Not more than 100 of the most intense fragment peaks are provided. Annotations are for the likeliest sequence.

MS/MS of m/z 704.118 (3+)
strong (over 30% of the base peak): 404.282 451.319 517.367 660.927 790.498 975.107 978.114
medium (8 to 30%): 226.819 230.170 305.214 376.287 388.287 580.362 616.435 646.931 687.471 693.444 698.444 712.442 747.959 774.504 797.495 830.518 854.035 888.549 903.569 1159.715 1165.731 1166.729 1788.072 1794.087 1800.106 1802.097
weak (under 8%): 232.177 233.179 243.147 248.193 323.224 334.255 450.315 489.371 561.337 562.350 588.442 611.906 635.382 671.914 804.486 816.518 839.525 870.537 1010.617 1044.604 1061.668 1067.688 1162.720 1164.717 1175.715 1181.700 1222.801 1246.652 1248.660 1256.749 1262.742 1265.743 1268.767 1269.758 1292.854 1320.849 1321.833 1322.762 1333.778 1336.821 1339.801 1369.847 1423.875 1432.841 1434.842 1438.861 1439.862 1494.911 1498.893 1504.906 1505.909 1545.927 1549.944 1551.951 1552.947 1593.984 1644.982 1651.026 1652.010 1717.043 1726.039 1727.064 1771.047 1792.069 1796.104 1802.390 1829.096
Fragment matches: 451.32 [y1+ +K(tmtpro)], 580.36 [y2+ +E], 693.44 [y3+ +L], 790.50 [y4+ +P], 1222.80 [y5+ +K(tmtpro)], 611.91 [y5++], 1423.88 [y7+ +SN], 712.44 [y7++], 1494.91 [y8+ +A], 747.96 [y8++], 1593.98 [y9+ +V], 797.50 [y9++], 854.04 [y10++ +I], 404.28 [b1+ +(tmtpro)-V], 517.37 [b2+ +I], 616.44 [b3+ +V], 687.47 [b4+ +A], 774.50 [b5+ +S], 888.55 [b6+ +N], 1320.85 [b7+ +K(tmtpro)], 660.93 [b7++], 830.52 [b10++ +PLE], 562.35 [y2-H2O+], 870.54 [b6-H2O+], 376.29 [a1+], 489.37 [a2+], 588.44 [a3+], 1292.85 [a7+], 698.44 [parent-NH3+++], 305.21 [intact tag]
Candidate: (tmtpro)-VIVASNK(tmtpro)PLEK(tmtpro)
Assignment confidence: secure, 99%
Also possible: none
PTMs: a TMTpro tag on the N-terminus, a TMTpro tag on K7 and a TMTpro tag on K11; Chemical formula: C78[13C]21H171N17[15N]6O25; Explained intensity: 51%; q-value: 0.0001; Source protein: Transcriptional regulator (dctD, Q6MJ90); Residues: 275-285; Taxon: Bdellovibrio bacteriovorus; Observed mass: 2109.332 Da; Residues whose order the peaks leave open: none

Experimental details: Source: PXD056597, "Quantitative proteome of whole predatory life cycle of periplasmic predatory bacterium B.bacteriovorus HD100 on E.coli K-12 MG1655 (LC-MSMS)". The sample comes from Bdellovibrio bacteriovorus HD100. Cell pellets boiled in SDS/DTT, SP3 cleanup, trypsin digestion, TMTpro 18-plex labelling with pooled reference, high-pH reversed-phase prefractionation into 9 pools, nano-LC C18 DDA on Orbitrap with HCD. Sample conditions: strain: HD100 and K-12 MG1655; material: cell pellet; genotype: wild type; medium: Ca/HEPES buffer. For digestion, trypsin was used. What were the spectra measured on? Orbitrap Fusion Lumos.